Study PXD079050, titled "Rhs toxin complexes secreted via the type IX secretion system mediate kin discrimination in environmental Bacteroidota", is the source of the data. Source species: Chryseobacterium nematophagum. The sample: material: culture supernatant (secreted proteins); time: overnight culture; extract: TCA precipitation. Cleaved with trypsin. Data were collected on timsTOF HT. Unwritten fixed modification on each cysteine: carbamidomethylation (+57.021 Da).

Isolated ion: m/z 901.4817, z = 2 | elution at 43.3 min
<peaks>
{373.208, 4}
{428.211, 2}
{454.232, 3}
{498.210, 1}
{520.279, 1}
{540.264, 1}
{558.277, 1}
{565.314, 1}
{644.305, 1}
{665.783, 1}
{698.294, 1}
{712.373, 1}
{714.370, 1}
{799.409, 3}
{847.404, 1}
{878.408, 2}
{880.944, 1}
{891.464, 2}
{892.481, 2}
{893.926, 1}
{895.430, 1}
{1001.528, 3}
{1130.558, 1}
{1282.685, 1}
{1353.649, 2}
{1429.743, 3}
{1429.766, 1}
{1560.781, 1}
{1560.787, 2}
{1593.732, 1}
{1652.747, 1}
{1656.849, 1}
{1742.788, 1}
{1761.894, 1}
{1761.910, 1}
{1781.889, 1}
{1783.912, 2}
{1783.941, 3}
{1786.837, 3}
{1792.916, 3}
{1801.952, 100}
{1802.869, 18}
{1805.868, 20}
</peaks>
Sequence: KIADHFSIGAELFPEK
Assignment confidence: strong, 90%
Alternative assignments: -
Modifications: none | Formula: C84H128N20O24 | Monoisotopic mass: 1800.9410 Da | Bonds covered: 6 of 15 | Order not shown by the fragments: K1-I2, A3-H5, I8-L12, P14-K16
Labelled peaks: 373.208: y3, 520.279: y4, 1560.781: y14, 565.314: b5, 712.373: b6, 799.409: b7, 1282.685: b12, 1429.743: b13, 1656.849: y15-NH3, 892.481: prec-H2O 2+, 1801.952: prec